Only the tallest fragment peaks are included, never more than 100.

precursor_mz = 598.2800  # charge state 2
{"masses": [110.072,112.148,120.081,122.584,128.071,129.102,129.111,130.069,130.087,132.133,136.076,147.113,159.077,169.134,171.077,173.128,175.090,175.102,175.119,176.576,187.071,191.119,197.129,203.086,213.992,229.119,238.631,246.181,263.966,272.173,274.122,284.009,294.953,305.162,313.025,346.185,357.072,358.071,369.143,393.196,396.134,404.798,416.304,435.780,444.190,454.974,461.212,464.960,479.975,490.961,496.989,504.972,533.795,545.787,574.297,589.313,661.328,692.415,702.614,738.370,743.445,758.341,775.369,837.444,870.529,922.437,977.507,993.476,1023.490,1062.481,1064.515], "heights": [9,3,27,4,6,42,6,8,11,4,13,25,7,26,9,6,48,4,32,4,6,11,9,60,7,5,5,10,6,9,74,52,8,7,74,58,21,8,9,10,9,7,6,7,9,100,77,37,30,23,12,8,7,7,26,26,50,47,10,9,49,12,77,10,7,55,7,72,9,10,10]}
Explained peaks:
| m/z | ion |
|---|---|
| 175.12 | y1+ |
| 346.19 | y3+ |
| 461.21 | y4+ |
| 574.30 | y5+ |
| 661.33 | y6+ |
| 775.37 | y7+ |
| 922.44 | y8+ |
| 993.48 | y9+ |
| 1064.52 | y10+ |
| 203.09 | b2+ |
| 274.12 | b3+ |
| 444.19 | y4-NH3+ |
| 758.34 | y7-NH3+ |
| 175.09 | a2+ |
| 229.12 | internal IN[Deamidated] |
| 120.08 | Imm-F |
Hits:
1) MAAFNSIN[Deamidated]GNR - near certain, 98%
Modified residues: deamidation on N8 | Formula: C49H78N16O17S | Precursor mass error: +0.2 ppm | Intensity explained: 44% | Bond coverage: 9 of 10 | Organism: Homo sapiens | Precursor neutral mass: 1194.545 Da | Order not fixed by the main ion series: G9-N10

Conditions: Source organism: Homo sapiens. These are HCD spectra.